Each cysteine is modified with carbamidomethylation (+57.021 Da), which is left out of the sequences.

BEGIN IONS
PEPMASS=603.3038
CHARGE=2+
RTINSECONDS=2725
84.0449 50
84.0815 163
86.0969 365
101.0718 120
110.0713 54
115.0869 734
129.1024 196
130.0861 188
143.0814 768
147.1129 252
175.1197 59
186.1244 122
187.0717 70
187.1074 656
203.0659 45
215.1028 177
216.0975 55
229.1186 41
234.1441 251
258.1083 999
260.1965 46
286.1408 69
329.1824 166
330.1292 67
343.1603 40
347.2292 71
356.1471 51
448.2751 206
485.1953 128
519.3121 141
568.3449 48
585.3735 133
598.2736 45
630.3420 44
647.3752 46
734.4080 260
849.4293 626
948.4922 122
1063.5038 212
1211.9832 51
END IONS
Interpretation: AADVDSQATLSK
Confidence in the match: 99%
Modified residues: none
Theoretical neutral mass: 1204.5935 Da
Mass error: -0.4 ppm
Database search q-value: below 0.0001
Residues the ladder does not order: none
Annotated peaks:
Imm-Q-NH3	84.0449
Imm-K-NH3	84.0815
Imm-L/I	86.0969
Imm-Q	101.0718
a(2)	115.0869
y(1)-H2O	129.1024
y(1)-NH3	130.0861
b(2)	143.0814
y(1)	147.1129
internal AD	187.0717
internal DV-CO	187.1074
internal DS	203.0659
internal DV	215.1028
internal SQ	216.0975
y(2)	234.1441
b(3)	258.1083
internal ADV	286.1408
internal DVD	330.1292
y(3)	347.2292
y(4)	448.2751
y(5)	519.3121
y(6)-NH3	630.3420
y(6)	647.3752
y(7)	734.4080
y(8)	849.4293
y(9)	948.4922

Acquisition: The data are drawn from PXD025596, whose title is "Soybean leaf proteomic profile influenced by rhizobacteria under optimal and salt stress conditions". Sample origin: Glycine max. Sample conditions: material: leaf; setting: growth chamber, vermiculite; time: 28 days after planting. The peptides result from digestion with trypsin. The data come from Q Exactive HF.